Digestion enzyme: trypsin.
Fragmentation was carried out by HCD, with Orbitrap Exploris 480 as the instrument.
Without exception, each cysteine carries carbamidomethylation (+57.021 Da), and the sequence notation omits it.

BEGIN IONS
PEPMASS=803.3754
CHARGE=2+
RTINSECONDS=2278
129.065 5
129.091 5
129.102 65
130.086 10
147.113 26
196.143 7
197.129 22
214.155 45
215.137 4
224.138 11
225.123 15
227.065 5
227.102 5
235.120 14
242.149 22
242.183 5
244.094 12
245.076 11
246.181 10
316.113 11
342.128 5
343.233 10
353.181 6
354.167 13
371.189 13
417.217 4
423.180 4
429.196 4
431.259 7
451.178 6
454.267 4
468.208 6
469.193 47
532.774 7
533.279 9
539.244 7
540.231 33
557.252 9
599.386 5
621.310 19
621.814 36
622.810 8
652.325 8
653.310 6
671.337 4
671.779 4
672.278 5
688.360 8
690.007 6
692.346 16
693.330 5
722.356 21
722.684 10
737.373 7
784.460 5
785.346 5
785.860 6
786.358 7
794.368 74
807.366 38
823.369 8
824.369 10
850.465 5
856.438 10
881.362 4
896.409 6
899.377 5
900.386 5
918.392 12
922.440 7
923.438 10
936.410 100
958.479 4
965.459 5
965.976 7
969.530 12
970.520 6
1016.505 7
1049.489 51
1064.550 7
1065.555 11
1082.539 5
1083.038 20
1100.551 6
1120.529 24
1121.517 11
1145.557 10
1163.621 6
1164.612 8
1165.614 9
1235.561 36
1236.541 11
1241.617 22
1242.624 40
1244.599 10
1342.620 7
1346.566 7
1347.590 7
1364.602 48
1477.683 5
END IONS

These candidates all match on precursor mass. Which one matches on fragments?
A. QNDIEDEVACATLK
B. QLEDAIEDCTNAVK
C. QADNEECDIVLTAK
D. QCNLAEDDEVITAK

Answer: B

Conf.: 0.99
Annotation:
y8: 936.410
p-H2O(2+): 794.368
y1-H2O: 129.102
y9: 1049.489
y12: 1364.602
b4-NH3: 469.193
a2: 214.155
y7: 807.366
y11: 1235.561
b5-NH3: 540.231
y1: 147.113
y10: 1120.529
b2: 242.149
y6: 692.346
b2-NH3: 225.123
b3: 371.189
b3-NH3: 354.167
y8-H2O: 918.392
int ED: 245.076
b2-H2O: 224.138
int EDA: 316.113
y1-NH3: 130.086
y2: 246.181
b5: 557.252
b6-H2O: 652.325
b5-H2O: 539.244
y12-NH3: 1347.590
y4: 431.259
y12-H2O: 1346.566
b4-H2O: 468.208
b3-H2O: 353.181
b6-NH3: 653.310
b8-H2O: 896.409
int ED-H2O: 227.065
y13: 1477.683
int LEDA: 429.196